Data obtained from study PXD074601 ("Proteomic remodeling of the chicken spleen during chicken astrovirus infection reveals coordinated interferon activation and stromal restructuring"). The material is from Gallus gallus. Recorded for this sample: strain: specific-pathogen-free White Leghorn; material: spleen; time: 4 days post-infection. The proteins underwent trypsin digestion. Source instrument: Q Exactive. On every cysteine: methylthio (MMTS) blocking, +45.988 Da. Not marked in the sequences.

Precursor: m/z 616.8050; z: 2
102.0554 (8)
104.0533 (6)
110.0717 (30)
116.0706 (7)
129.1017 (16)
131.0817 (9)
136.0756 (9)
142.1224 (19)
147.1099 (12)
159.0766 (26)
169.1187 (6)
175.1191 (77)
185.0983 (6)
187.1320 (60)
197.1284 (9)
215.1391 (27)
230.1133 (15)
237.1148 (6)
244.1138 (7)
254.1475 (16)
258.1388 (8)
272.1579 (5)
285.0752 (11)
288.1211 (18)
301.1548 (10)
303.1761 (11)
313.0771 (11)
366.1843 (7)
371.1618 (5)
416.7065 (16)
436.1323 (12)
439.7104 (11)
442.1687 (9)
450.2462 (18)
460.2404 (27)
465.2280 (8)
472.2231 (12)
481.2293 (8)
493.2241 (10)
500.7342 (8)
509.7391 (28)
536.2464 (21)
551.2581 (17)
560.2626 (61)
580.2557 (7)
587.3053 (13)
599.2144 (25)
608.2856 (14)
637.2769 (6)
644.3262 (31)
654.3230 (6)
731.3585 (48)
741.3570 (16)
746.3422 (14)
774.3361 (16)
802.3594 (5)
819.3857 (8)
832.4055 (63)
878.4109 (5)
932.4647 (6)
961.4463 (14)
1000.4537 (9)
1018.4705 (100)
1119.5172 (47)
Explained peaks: y1 +R = 175.12, y2 +Q = 303.18, y3 +F = 450.25, y4 +H = 587.31, y5 +G = 644.33, y6 +S = 731.36, y6++ = 366.18, y7 +T = 832.41, y7++ = 416.71, y8 +E = 961.45, y8++ = 481.23, y9 +G = 1018.47, y9++ = 509.74, y10 +T = 1119.52, y10++ = 560.26, b2 +IT = 215.14, b3 +G = 272.16, y8-H2O++ = 472.22, y9-H2O = 1000.45, y9-H2O++ = 500.73, y10-H2O++ = 551.26, b2-H2O = 197.13, b3-H2O = 254.15, precursor-NH3++ = 608.29, internal-TG-CO = 131.08, internal-TG = 159.08, internal-TGE = 288.12, imm(E) = 102.06, imm(H) = 110.07
Peptide matches:
  ITGETSGHFQR - 99%
Calculated mass: 1231.5945 Da; Precursor error: +0.7 ppm; Bonds covered: 10 of 10; Organism: Gallus gallus; Observed mass: 1231.595 Da; Order not shown by the fragments: none